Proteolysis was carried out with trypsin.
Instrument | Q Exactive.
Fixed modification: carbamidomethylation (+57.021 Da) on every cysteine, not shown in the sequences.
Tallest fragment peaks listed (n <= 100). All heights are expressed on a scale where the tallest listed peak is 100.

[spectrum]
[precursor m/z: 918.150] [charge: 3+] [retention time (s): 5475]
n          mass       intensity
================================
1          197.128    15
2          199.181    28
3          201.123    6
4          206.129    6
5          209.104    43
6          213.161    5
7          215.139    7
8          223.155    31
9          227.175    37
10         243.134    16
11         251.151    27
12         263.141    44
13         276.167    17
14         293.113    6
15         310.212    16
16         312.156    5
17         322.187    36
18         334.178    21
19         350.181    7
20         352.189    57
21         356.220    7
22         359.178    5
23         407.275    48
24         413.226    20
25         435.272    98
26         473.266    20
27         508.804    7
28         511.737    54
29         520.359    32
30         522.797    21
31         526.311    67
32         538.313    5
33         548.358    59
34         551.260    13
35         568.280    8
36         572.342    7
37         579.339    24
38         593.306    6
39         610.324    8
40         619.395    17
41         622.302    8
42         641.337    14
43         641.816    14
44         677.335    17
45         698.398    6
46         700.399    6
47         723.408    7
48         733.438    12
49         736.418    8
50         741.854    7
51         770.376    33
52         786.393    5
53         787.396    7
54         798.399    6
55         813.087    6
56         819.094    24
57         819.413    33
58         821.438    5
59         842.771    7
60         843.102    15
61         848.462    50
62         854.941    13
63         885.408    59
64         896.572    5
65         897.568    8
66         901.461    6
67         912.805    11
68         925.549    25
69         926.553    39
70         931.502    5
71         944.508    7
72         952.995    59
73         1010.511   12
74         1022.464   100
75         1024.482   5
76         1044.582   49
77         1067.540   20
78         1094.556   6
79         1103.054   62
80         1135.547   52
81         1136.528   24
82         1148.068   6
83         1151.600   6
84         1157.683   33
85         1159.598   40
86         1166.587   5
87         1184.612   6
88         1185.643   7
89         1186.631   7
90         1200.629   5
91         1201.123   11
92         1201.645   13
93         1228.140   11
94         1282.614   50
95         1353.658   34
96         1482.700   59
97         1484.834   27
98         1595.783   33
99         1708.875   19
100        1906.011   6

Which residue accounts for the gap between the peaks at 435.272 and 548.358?
Measured gap 113.086 versus residue mass 113.084: a match to leucine or isoleucine (L/I).

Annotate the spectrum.
276.167 y2 +TR, 413.226 y3 +H, 526.311 y4 +I, 641.337 y5 +D, 770.376 y6 +E, 885.408 y7 +D, 1022.464 y8 +H, 511.737 y8++, 1135.547 y9 +L, 568.280 y9++, 1282.614 y10 +F, 641.816 y10++, 1353.658 y11 +A, 677.335 y11++, 1482.700 y12 +E, 741.854 y12++, 1595.783 y13 +I, 798.399 y13++, 1708.875 y14 +L, 854.941 y14++, 952.995 y16++ +PV, 1010.511 y17++ +D, 1067.540 y18++ +N, 1103.054 y19++ +A, 1159.598 y20++ +I, 1228.140 y21++ +H, 227.175 b2 +LL, 435.272 b4 +AH, 548.358 b5 +I, 619.395 b6 +A, 733.438 b7 +N, 848.462 b8 +D, 473.266 b9++ +P, 1044.582 b10 +V, 522.797 b10++, 1157.683 b11 +L, 579.339 b11++, 700.399 b13++ +IE, 1094.556 y19-NH3++, 199.181 a2, 407.275 a4, 520.359 a5, 197.128 internal PV, 209.104 internal AH, 213.161 internal VL, 215.139 internal IE-CO, 223.155 internal HI-CO, 243.134 internal IE, 251.151 internal HI, 310.212 internal PVL, 312.156 internal DPV, 322.187 internal LAH, 356.220 internal LIE

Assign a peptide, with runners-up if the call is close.
LLAHIANDPVLIEAFLHDEDIHTR (0.99)

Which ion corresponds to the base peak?
The m/z 1022.464 peak is y8, meaning the last 8 residues (HDEDIHTR), charge 1+.

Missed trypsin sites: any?
No missed cleavages.